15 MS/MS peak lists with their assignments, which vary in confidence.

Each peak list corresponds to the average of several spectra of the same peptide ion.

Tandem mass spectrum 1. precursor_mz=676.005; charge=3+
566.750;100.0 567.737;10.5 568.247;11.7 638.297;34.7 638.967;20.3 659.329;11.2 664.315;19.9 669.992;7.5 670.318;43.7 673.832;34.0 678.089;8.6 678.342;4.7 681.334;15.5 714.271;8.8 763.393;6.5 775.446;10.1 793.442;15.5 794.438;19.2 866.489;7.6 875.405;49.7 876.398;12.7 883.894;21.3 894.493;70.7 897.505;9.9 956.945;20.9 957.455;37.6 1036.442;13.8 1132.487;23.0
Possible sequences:
1. LPERPVTTPC[Carbamidomethyl]GHNFC[Carbamidomethyl]LK, probability 90%
Calculated mass: 2024.9924 Da
Bonds covered: 6 of 16
What each peak is: 566.750 -> y(9)++; 894.493 -> b(8); 875.405 -> y(7); 670.318 -> p-NH3+++; 957.455 -> y(16)++ isotope; 638.297 -> y(16)+++; 1132.487 -> y(9); 883.894 -> b(15)++; 956.945 -> y(16)++; 793.442 -> b(7); 681.334 -> y(5); 876.398 -> y(7) isotope; 775.446 -> b(7)-H2O; 866.489 -> a(8); 669.992 -> p-H2O+++

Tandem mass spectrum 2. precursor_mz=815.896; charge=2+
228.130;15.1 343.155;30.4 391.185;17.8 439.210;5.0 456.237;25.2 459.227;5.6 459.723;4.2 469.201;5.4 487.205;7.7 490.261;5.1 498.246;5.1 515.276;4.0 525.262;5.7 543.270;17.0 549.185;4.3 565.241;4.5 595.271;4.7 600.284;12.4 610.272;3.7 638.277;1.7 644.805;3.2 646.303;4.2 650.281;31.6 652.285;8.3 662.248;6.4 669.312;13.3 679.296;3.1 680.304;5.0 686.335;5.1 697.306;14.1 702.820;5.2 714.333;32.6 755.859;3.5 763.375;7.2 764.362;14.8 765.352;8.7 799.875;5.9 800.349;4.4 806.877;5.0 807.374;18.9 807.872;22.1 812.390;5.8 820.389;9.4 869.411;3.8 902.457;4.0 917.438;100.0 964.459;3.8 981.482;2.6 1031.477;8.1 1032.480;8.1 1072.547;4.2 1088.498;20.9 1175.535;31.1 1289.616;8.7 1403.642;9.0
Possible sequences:
1. NLDLSGNPGLC[Carbamidomethyl]VTDR, probability 99%
Calculated mass: 1629.7781 Da
Bonds covered: 11 of 14
What each peak is: 917.438 -> y(8); 714.333 -> b(7); 650.281 -> y(5); 1175.535 -> y(11); 343.155 -> b(3); 456.237 -> b(4); 807.872 -> p-NH3++ isotope; 1088.498 -> y(10); 807.374 -> p-NH3++; 391.185 -> y(3); 543.270 -> b(5); 228.130 -> b(2); 697.306 -> b(7)-NH3; 600.284 -> b(6); 820.389 -> y(7); 1403.642 -> y(13); 1032.480 -> y(9) isotope; 1031.477 -> y(9); 763.375 -> y(6); 525.262 -> b(5)-H2O; 459.227 -> y(8)++; 490.261 -> y(4); 686.335 -> a(7); 439.210 -> b(4)-NH3; 806.877 -> p-H2O++; 459.723 -> y(8)++ isotope; 515.276 -> a(5); 964.459 -> b(10)-NH3; 644.805 -> y(12)++; 981.482 -> b(10)

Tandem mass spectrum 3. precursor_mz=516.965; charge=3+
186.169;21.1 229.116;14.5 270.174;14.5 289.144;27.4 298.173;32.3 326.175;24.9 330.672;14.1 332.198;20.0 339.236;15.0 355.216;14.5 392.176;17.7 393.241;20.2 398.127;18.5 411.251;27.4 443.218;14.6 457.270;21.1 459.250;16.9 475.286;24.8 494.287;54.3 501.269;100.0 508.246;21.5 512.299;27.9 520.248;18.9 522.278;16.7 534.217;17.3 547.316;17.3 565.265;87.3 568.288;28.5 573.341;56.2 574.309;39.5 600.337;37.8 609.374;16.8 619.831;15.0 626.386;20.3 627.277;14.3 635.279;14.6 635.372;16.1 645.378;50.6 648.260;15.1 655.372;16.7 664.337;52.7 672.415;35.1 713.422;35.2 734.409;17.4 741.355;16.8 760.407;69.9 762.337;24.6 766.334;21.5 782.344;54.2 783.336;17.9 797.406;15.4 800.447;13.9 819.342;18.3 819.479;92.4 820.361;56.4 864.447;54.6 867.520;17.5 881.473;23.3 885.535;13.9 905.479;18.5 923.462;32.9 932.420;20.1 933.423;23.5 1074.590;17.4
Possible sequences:
1. LVVYPLSLVGVSM[Oxidation]R, probability 90%
Calculated mass: 1547.8745 Da
Bonds covered: 5 of 13
What each peak is: 501.269 -> y(5)-CH4SO; 565.265 -> y(5); 760.407 -> y(7)-NH3; 864.447 -> y(8); 664.337 -> y(6); 600.337 -> y(6)-CH4SO; 713.422 -> y(7)-CH4SO; 298.173 -> internal PLS; 411.251 -> internal PLSL; 475.286 -> b(4); 508.246 -> y(4); 457.270 -> b(4)-H2O; 867.520 -> b(8)-H2O; 1074.590 -> y(10); 459.250 -> internal VVYP; 270.174 -> internal LVG; 800.447 -> y(8)-CH4SO; 885.535 -> b(8)

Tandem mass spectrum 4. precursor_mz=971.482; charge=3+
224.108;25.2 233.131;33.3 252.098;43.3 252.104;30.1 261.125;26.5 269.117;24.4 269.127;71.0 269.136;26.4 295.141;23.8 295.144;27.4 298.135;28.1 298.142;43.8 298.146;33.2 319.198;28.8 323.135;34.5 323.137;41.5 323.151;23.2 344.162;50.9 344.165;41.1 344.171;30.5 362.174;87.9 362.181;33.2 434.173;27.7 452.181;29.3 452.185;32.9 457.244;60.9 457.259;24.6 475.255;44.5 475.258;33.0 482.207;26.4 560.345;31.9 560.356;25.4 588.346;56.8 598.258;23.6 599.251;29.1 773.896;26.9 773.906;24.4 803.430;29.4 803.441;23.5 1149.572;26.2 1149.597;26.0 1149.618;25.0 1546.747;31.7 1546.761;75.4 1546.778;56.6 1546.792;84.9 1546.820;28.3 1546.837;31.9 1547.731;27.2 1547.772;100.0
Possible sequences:
1. NGPAEFPYTLLYPNTSDTKGDAAGITAK, probability 60%
What each peak is: 362.174 -> internal PYT; 269.127 -> b(3); 588.346 -> internal PYTLL; 1546.778 -> y(16); 344.162 -> internal PYT-H2O; 298.142 -> internal PAE; 252.098 -> b(3)-NH3; 323.135 -> b(4)-NH3; 475.258 -> internal PYTL; 560.345 -> y(6); 803.430 -> y(9); 452.181 -> b(5)-NH3; 599.251 -> b(6)-NH3; 319.198 -> y(3); 773.896 -> y(16)++; 457.259 -> y(10)-H2O++; 598.258 -> b(6)-H2O

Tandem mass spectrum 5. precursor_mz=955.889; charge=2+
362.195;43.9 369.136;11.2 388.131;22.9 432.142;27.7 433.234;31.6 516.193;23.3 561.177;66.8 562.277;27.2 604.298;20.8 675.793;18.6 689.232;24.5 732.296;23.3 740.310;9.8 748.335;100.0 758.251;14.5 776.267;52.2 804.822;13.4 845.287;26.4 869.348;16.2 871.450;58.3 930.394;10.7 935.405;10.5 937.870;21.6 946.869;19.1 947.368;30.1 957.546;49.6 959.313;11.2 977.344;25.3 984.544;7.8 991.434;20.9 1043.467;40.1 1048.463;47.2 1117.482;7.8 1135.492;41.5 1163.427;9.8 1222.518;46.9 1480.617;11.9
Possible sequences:
1. [Acetyl]-MEEEQSSGGWGEEATNK, probability 99%
Calculated mass: 1909.7636 Da
Bonds covered: 13 of 16
What each peak is: 748.335 -> y(7); 561.177 -> b(4); 776.267 -> b(6); 1048.463 -> y(10); 1222.518 -> y(12); 362.195 -> y(3); 1135.492 -> y(11); 433.234 -> y(4); 947.368 -> p-NH3++; 432.142 -> b(3); 562.277 -> y(5); 845.287 -> b(7)-H2O; 977.344 -> b(9); 689.232 -> b(5); 516.193 -> internal EEEQ; 388.131 -> internal EEE; 991.434 -> y(9); 946.869 -> p-H2O++; 675.793 -> y(13)++; 869.348 -> y(16)++; 758.251 -> b(6)-H2O; 804.822 -> y(15)++; 959.313 -> b(9)-H2O; 1163.427 -> b(10); 740.310 -> y(14)++; 1117.482 -> y(11)-H2O

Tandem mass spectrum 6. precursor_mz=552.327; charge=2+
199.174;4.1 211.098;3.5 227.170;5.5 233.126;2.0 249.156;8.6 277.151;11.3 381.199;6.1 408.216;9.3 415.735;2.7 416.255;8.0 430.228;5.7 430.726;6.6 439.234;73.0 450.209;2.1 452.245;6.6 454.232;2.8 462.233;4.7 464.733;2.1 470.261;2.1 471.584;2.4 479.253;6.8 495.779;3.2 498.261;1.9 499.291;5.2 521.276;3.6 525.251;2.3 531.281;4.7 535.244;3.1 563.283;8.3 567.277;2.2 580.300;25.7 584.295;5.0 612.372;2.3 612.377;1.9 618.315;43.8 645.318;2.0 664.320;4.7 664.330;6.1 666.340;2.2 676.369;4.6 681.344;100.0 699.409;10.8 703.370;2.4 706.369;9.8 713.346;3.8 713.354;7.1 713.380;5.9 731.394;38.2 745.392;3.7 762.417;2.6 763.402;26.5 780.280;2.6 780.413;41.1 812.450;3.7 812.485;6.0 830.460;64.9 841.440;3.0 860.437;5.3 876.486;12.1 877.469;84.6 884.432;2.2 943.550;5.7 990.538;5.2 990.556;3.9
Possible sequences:
1. LLPVTTANFK, probability 99%
Calculated mass: 1102.6386 Da
Bonds covered: 7 of 9
What each peak is: 681.344 -> y(6); 877.469 -> y(8); 439.234 -> y(8)++; 780.413 -> y(7); 763.402 -> y(7)-NH3; 580.300 -> y(5); 277.151 -> y(2)-NH3; 408.216 -> y(3); 563.283 -> y(5)-NH3; 479.253 -> y(4); 430.726 -> y(8)-NH3++; 664.330 -> y(6)-NH3; 430.228 -> y(8)-H2O++; 227.170 -> b(2); 860.437 -> y(8)-NH3; 584.295 -> internal PVTTAN; 462.233 -> y(4)-NH3; 199.174 -> a(2); 990.556 -> y(9); 495.779 -> y(9)++; 762.417 -> y(7)-H2O

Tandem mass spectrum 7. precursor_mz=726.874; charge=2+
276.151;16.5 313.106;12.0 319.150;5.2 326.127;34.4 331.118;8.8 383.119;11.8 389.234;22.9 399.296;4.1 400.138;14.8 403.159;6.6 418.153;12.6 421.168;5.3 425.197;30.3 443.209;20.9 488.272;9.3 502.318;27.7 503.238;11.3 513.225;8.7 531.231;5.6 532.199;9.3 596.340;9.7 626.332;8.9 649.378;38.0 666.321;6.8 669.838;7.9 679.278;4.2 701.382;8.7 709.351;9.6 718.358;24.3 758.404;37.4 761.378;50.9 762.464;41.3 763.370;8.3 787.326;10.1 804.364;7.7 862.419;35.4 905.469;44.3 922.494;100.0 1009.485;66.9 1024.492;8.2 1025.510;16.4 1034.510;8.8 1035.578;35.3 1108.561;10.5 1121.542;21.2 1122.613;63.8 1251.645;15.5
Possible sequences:
1. NSESLC[Carbamidomethyl]IFLLEK, probability 99%
Calculated mass: 1451.7330 Da
Bonds covered: 10 of 11
What each peak is: 922.494 -> y(7); 1122.613 -> y(9); 905.469 -> y(7)-NH3; 762.464 -> y(6); 649.378 -> y(5); 1035.578 -> y(8); 502.318 -> y(4); 718.358 -> p-NH3++; 389.234 -> y(3); 276.151 -> y(2); 1251.645 -> y(10); 400.138 -> b(4)-H2O; 418.153 -> b(4); 313.106 -> b(3)-H2O; 503.238 -> a(5); 787.326 -> b(7)-NH3; 626.332 -> y(10)++; 331.118 -> b(3); 513.225 -> b(5)-H2O; 669.838 -> y(11)++; 804.364 -> b(7); 531.231 -> b(5)

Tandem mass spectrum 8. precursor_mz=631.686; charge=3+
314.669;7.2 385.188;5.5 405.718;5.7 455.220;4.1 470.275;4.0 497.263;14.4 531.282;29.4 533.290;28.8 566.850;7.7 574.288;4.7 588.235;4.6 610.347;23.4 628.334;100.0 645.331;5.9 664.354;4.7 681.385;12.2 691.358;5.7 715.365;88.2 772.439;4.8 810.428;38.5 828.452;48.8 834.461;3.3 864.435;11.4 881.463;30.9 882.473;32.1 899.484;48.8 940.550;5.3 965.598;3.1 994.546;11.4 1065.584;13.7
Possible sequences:
1. PTNALLAEALALSPPATSR, probability 99%
Calculated mass: 1892.0367 Da
Bonds covered: 10 of 18
What each peak is: 628.334 -> y(6); 715.365 -> y(7); 828.452 -> y(8); 899.484 -> y(9); 810.428 -> b(8); 882.473 -> b(9) isotope; 881.463 -> b(9); 531.282 -> y(5); 610.347 -> b(6); 497.263 -> b(5); 1065.584 -> b(11); 681.385 -> b(7); 994.546 -> b(10); 864.435 -> b(9)-NH3; 314.669 -> y(6)++; 405.718 -> y(8)-H2O++; 664.354 -> b(7)-NH3

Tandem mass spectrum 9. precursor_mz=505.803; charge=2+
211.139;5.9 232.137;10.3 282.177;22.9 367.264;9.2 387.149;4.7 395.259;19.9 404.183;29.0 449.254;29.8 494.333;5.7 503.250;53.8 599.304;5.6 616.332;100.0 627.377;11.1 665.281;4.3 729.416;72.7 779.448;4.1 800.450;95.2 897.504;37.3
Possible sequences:
1. LPAILVGDGR, probability 99%
Calculated mass: 1009.5920 Da
Bonds covered: 7 of 9
What each peak is: 616.332 -> y(6); 800.450 -> y(8); 729.416 -> y(7); 503.250 -> y(5); 897.504 -> y(9); 449.254 -> y(9)++; 404.183 -> y(4); 282.177 -> b(3); 395.259 -> b(4); 232.137 -> y(2); 367.264 -> a(4); 211.139 -> b(2); 494.333 -> internal PAILV; 599.304 -> y(6)-NH3; 779.448 -> b(8)

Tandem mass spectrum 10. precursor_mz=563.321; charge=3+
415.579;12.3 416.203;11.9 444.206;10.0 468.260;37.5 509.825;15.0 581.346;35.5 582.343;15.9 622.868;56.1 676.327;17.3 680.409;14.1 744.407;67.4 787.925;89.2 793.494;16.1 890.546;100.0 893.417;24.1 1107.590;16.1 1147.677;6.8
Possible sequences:
1. LSGGEPEKPLVIHVGR, probability 99%
Calculated mass: 1686.9417 Da
Bonds covered: 10 of 15
What each peak is: 890.546 -> y(8); 787.925 -> y(15)++; 744.407 -> y(14)++; 622.868 -> y(11)++; 468.260 -> y(4); 581.346 -> y(5); 1107.590 -> b(11); 793.494 -> y(7); 582.343 -> y(5) isotope; 509.825 -> y(9)++; 680.409 -> y(6); 416.203 -> a(5); 444.206 -> b(5); 1147.677 -> y(10)

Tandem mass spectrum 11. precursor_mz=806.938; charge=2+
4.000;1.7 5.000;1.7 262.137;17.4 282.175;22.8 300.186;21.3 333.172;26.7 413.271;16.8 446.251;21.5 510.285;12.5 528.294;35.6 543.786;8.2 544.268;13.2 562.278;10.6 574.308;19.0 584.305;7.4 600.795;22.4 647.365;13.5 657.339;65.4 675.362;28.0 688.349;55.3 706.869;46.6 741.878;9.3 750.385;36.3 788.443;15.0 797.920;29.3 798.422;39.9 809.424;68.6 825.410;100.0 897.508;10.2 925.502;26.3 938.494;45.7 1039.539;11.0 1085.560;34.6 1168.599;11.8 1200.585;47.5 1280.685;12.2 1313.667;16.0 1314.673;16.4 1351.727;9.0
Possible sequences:
1. LSVLDFLHNQLADK, probability 99%
Calculated mass: 1611.8621 Da
Bonds covered: 12 of 13
What each peak is: 825.410 -> y(7); 657.339 -> y(11)++; 688.349 -> y(6); 1200.585 -> y(10); 706.869 -> y(12)++; 938.494 -> y(8); 798.422 -> p-NH3++; 750.385 -> y(13)++; 528.294 -> b(5); 1085.560 -> y(9); 797.920 -> p-H2O++; 675.362 -> b(6); 333.172 -> y(3); 925.502 -> b(8); 282.175 -> b(3)-H2O; 600.795 -> y(10)++; 446.251 -> y(4); 300.186 -> b(3); 574.308 -> y(5); 262.137 -> y(2); 413.271 -> b(4); 1314.673 -> y(11) isotope; 1313.667 -> y(11); 788.443 -> b(7); 647.365 -> a(6); 510.285 -> b(5)-H2O; 1280.685 -> b(11); 1039.539 -> b(9); 897.508 -> a(8); 741.878 -> y(13)-NH3++; 1351.727 -> b(12); 584.305 -> b(10)++

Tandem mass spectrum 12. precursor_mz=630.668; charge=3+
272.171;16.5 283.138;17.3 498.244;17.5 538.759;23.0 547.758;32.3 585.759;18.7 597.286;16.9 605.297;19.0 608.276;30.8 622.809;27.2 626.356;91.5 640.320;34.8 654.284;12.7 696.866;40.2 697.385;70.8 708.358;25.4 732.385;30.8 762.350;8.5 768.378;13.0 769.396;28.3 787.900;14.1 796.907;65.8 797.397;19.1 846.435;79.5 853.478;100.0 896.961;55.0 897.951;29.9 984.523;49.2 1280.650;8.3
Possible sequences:
1. PTVEAIASHMGVAPSGIPR, probability 99%
Calculated mass: 1888.9829 Da
Bonds covered: 13 of 18
What each peak is: 853.478 -> y(9); 626.356 -> y(6); 846.435 -> y(17)++; 697.385 -> y(7); 796.907 -> y(16)++; 896.961 -> y(18)++; 984.523 -> y(10); 696.866 -> y(14)++; 640.320 -> y(13)++; 547.758 -> b(11)++; 732.385 -> y(15)++; 769.396 -> b(8); 538.759 -> b(11)-H2O++; 797.397 -> y(16)++ isotope; 498.244 -> b(5); 597.286 -> b(12)++; 272.171 -> y(2); 787.900 -> y(16)-H2O++

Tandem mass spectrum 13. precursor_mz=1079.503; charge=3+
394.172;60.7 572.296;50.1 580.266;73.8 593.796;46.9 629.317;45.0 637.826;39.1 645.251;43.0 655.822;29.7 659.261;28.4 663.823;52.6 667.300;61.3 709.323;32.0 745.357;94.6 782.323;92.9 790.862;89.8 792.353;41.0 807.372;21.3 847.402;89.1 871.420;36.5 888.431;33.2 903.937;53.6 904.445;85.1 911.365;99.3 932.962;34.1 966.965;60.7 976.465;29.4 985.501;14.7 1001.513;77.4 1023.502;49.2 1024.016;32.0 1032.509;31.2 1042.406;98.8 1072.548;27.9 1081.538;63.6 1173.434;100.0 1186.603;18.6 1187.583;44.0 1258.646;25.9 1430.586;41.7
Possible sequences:
1. LVSSGQTNTLANAC[Carbamidomethyl]YLLGSLMMEDSSVC[Carbamidomethyl]SK, probability 90%
Calculated mass: 3235.4869 Da
Bonds covered: 13 of 29
What each peak is: 1173.434 -> y(10); 911.365 -> y(8); 1042.406 -> y(9); 782.323 -> y(7); 1001.513 -> b(10); 580.266 -> y(5); 667.300 -> y(6); 394.172 -> y(3); 572.296 -> b(6); 1430.586 -> y(13); 888.431 -> b(9); 1072.548 -> b(11); 1186.603 -> b(12)

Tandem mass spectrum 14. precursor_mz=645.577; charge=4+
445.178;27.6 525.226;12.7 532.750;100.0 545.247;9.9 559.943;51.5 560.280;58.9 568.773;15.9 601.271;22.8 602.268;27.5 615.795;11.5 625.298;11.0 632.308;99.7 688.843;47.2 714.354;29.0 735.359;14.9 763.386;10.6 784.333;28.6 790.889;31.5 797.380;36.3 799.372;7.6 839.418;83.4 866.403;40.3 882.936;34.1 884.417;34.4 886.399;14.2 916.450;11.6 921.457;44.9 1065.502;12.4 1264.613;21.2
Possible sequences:
1. MNAQVGLTSPGFIGADVC[Carbamidomethyl]HLNLHK, probability 90%
Calculated mass: 2578.2784 Da
Bonds covered: 9 of 23
What each peak is: 632.308 -> y(11)++; 839.418 -> y(15)++; 560.280 -> y(15)+++ isotope; 559.943 -> y(15)+++; 688.843 -> y(12)++; 921.457 -> y(7); 797.380 -> b(8)-H2O; 884.417 -> b(9)-H2O; 882.936 -> y(16)++; 790.889 -> y(14)++; 714.354 -> b(7); 445.178 -> b(4); 601.271 -> b(6)

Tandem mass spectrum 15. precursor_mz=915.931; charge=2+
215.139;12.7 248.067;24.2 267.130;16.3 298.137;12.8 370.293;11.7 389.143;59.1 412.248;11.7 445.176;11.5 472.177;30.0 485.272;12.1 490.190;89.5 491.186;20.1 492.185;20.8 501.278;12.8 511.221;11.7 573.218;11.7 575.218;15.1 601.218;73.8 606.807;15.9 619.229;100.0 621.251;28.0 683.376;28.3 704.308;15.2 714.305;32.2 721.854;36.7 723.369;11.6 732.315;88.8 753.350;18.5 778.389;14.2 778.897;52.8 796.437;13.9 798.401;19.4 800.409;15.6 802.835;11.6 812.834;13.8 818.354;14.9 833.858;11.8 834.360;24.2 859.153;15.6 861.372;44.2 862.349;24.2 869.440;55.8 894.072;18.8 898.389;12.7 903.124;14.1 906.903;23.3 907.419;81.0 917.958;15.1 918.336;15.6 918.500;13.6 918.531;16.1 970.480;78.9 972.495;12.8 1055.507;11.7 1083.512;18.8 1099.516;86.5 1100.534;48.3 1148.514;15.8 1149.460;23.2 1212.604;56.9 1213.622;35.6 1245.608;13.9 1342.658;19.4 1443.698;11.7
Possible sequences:
1. N[Deamidated]C[Carbamidomethyl]LTEIETADAQLSHK, probability 99%
Calculated mass: 1829.8465 Da
Bonds covered: 9 of 15
What each peak is: 619.229 -> b(5); 490.190 -> b(4); 732.315 -> b(6); 1099.516 -> y(10); 907.419 -> p-NH3++; 970.480 -> y(9); 601.218 -> b(5)-H2O; 389.143 -> b(3); 1212.604 -> y(11); 869.440 -> y(8); 1100.534 -> y(10) isotope; 861.372 -> b(7); 721.854 -> y(13)++; 1213.622 -> y(11) isotope; 714.305 -> b(6)-H2O; 472.177 -> b(4)-H2O; 683.376 -> y(6); 248.067 -> a(2); 834.360 -> b(15)-NH3++; 906.903 -> p-H2O++; 491.186 -> b(4) isotope; 798.401 -> y(7); 606.807 -> y(11)++; 778.389 -> y(14)++; 215.139 -> internal LT; 833.858 -> b(15)-H2O++

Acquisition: The sample was taken from Zea mays. The peptide ions were fragmented by CID.